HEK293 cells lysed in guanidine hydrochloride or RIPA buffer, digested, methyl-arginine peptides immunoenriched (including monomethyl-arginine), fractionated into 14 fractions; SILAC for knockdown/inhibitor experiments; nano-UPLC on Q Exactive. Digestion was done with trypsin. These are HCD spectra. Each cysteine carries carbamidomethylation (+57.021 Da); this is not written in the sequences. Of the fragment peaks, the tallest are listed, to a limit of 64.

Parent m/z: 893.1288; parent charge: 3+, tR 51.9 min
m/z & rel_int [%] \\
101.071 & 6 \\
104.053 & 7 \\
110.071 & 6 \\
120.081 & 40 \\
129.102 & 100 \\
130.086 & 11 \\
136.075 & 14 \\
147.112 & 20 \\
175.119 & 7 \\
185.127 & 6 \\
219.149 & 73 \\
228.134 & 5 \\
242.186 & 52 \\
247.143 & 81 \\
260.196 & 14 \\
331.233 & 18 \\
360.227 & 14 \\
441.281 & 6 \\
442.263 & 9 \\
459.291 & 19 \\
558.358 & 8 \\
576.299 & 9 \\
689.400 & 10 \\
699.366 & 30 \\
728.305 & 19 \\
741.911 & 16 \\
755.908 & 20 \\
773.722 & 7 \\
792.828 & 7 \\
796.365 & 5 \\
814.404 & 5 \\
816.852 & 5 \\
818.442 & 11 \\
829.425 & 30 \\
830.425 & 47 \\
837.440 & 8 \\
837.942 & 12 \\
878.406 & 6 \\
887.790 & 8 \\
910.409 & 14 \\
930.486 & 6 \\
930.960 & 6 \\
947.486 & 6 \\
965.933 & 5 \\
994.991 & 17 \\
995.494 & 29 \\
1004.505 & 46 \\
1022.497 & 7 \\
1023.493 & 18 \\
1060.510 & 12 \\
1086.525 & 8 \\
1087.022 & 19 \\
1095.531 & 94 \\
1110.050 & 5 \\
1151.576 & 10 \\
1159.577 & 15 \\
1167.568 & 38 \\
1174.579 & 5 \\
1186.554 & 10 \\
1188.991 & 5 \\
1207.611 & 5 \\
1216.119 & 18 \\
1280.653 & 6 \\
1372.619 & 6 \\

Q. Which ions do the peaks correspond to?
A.
y1	147.112
y2	260.196
y3	331.233
y4	459.291
y5	558.358
y6	689.400
y7	818.442
y8	947.486
y9	1004.505
y10	1167.568
y11	1280.653
y20++	1095.531
y21++	1159.577
y22++	1216.119
b2	247.143
b3	360.227
b13++	699.366
b14++	755.908
b15++	837.440
b18++	994.991
b19++	1060.510
b20++	1110.050
y1-H2O	129.102
y1-NH3	130.086
y2-H2O	242.186
y4-H2O	441.281
y4-NH3	442.263
y20-H2O++	1086.525
y20-NH3++	1087.022
y22-NH3++	1207.611
a2	219.149
int(AL)	185.127
int(NL)	228.134
immonium Q	101.071
immonium M	104.053
immonium F	120.081
immonium Y	136.075
b15++ M+1	837.942
b18++ M+1	995.494

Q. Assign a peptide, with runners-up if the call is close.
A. FVLKPQREGGGNNLYGEEMVQALK
Estimated probability: 0.99

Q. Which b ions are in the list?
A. b2, b3, b13, b14, b15, b18, b19 and b20.